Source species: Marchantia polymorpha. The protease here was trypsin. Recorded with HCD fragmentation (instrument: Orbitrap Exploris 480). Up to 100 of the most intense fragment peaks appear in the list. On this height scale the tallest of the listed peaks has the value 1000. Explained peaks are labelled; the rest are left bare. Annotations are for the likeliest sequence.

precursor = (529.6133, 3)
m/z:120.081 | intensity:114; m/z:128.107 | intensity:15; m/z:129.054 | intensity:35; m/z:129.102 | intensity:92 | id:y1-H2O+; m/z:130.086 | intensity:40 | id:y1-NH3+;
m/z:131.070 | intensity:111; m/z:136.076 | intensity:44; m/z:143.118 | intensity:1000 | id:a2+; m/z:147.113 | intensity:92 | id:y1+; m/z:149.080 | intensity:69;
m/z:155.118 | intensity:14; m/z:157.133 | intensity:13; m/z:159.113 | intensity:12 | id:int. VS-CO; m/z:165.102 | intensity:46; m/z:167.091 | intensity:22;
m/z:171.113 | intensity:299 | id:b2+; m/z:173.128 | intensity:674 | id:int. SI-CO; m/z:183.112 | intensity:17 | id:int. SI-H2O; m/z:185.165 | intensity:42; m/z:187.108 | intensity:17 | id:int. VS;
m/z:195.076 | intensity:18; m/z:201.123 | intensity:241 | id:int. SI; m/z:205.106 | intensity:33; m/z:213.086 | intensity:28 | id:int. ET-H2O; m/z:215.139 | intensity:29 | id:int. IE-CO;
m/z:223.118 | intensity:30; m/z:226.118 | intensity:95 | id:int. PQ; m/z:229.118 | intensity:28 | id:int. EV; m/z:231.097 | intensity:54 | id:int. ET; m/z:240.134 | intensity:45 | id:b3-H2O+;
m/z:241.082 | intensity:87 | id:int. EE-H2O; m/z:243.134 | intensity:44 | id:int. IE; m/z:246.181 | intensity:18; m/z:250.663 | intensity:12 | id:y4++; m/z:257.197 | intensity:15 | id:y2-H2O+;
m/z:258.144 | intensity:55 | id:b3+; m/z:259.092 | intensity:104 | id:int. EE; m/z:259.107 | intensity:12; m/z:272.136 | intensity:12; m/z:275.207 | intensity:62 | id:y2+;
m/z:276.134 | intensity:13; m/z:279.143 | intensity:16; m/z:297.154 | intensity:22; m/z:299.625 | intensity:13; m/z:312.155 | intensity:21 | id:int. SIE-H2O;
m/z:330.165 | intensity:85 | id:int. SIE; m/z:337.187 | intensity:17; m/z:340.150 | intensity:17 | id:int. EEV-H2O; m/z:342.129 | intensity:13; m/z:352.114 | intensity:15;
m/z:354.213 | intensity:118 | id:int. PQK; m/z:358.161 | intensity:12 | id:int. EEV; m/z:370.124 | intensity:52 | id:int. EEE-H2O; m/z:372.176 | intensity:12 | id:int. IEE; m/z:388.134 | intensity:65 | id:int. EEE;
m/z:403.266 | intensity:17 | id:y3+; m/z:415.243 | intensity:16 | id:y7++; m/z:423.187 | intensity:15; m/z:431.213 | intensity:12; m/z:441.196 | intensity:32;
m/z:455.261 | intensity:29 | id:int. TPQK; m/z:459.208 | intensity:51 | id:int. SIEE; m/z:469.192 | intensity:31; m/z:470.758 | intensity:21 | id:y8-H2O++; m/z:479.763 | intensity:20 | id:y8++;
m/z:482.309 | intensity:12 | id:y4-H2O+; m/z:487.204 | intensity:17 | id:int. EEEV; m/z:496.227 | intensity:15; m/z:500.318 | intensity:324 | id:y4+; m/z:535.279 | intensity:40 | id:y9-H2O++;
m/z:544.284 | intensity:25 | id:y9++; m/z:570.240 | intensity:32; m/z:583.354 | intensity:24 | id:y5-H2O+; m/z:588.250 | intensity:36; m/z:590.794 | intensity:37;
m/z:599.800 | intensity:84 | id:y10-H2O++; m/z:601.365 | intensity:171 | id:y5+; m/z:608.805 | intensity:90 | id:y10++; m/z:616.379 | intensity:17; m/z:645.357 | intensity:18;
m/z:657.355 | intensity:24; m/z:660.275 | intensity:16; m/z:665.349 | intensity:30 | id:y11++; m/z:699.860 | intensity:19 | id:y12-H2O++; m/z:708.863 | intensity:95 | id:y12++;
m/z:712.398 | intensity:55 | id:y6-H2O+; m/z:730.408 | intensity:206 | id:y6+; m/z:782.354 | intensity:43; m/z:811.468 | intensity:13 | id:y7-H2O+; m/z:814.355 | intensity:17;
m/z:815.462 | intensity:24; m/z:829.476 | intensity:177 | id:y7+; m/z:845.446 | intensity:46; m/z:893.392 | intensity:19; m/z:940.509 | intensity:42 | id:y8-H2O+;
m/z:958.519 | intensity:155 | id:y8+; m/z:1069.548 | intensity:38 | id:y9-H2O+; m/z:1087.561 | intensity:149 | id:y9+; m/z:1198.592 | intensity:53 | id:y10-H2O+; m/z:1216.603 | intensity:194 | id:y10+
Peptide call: AVSIEEEVETPQKK, probability 99%
Mods: none; Chemical formula: C68H115N17O26; Bonds covered: 12 of 13; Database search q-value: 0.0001; Taxon: Marchantia polymorpha; Neutral mass: 1585.818 Da; Order not shown by the fragments: A1-V2